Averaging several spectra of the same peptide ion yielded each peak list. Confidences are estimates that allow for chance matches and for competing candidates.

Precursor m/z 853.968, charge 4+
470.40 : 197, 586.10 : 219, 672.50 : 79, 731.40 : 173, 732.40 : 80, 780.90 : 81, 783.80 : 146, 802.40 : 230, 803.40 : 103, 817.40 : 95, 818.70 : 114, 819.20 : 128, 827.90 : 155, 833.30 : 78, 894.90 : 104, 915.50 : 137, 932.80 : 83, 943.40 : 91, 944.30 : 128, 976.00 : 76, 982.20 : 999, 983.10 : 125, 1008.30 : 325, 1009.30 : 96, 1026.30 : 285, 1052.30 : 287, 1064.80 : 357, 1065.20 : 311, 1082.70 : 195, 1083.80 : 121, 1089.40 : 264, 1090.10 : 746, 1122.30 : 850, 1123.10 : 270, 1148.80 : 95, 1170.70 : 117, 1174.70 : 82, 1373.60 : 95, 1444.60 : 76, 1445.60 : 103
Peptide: LSRADVYLVQVLYHVEELDPSALANFPLLK (prob. 0.90)
Molecular formula: C159H250N38O45; Calculated monoisotopic mass: 3411.8442 Da; Cleavages seen: 10 of 29; From protein: Glutathione S-transferase alpha-3 (Gsta3, P04904); Protein positions: 153-182; Residues the ladder does not order: L1-E16, S21-A22, P27-K30
Peaks accounted for: 470.40 [y4+], 731.40 [y6+ +NF], 802.40 [y7+ +A], 915.50 [y8+ +L], 1170.70 [y11+ +PSA], 943.40 [b16++], 1008.30 [b17++ +E], 672.50 [b17+++], 1064.80 [b18++ +L], 1122.30 [b19++ +D], 780.90 [b20+++ +P], 833.30 [b22+++ +SA], 894.90 [b24+++ +LA], 932.80 [b25+++ +N], 982.20 [b26+++ +F], 732.40 [y6+ isotope], 803.40 [y7+ isotope]

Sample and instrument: The sample was obtained from Rattus norvegicus. Precursor fragmentation: CID. Fragment m/z values are accurate only to about 0.5.